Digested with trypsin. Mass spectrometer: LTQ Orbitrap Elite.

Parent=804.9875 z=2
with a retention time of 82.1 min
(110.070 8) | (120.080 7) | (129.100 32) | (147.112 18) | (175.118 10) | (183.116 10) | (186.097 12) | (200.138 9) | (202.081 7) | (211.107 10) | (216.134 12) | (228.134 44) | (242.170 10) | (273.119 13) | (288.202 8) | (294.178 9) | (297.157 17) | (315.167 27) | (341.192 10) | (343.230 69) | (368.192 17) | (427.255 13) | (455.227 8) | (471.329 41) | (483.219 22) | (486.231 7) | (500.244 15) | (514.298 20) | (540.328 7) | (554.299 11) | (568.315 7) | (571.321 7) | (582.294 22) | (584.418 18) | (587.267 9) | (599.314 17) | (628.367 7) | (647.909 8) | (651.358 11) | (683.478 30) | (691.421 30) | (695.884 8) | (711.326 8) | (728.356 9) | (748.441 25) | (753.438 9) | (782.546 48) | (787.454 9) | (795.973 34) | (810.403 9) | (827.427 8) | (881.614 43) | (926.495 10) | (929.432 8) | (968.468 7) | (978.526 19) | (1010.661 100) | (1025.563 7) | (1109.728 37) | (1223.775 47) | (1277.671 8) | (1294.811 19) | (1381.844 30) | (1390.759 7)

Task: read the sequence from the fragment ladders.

A neutral mass of 1607.960 Da follows from the precursor at m/z 804.9875 with charge 2+.

The y ions, taken from the C-terminus, build up from water plus a proton (19.018):
y1 147.112: +128.094 = K
y3 343.230: +196.118 = a gap, perhaps P + V
y4 471.329: +128.099 = K
y5 584.418: +113.089 = L/I
y6 683.478: +99.060 = V
y7 782.546: +99.068 = V
y8 881.614: +99.068 = V
y9 1010.661: +129.047 = E
y10 1109.728: +99.067 = V
y11 1223.775: +114.047 = N
y12 1294.811: +71.036 = A
y13 1381.844: +87.033 = S
Difference between MH+ and the last y ion: 227.12 = a gap, perhaps A + R, or L/I + N, or Q + V

b ladder from the N-terminus, baseline proton = 1.007:
b2 228.134: +227.127 = a gap, perhaps A + R, or L/I + N, or Q + V
b3 315.167: +87.033 = S
b5 500.244: +185.077 = a gap, perhaps A + N, or G + Q
b6 599.314: +99.070 = V
b7 728.356: +129.042 = E
b8 827.427: +99.071 = V
b9 926.495: +99.068 = V
b10 1025.563: +99.068 = V

Result: (227.127 Da)SANVEVVVLK(196.118 Da)K, incomplete where a mass is shown. Each L may be isoleucine.

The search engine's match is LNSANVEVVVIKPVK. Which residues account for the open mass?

227.127: LN, 227.127 by calculation
196.118: PV, 196.121 by calculation
The whole peptide comes to 1607.961 Da, against 1607.960 measured.

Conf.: firm
Interpreted peaks:
y1	147.112
y3	343.230
y4	471.329
y5	584.418
y6	683.478
y7	782.546
y8	881.614
y9	1010.661
y10	1109.728
y11	1223.775
y12	1294.811
y12++	647.909
y13	1381.844
y13++	691.421
y14++	748.441
b2	228.134
b3	315.167
b5	500.244
b6	599.314
b7	728.356
b8	827.427
b9	926.495
b10	1025.563
y1-H2O	129.100
b2-NH3	211.107
b3-H2O	297.157
b4-H2O	368.192
b5-NH3	483.219
b6-NH3	582.294
b7-NH3	711.326
b8-NH3	810.403
a2	200.138
a6	571.321
p-H2O++	795.973
internal NS	202.081
internal NSA	273.119
internal VEVV	427.255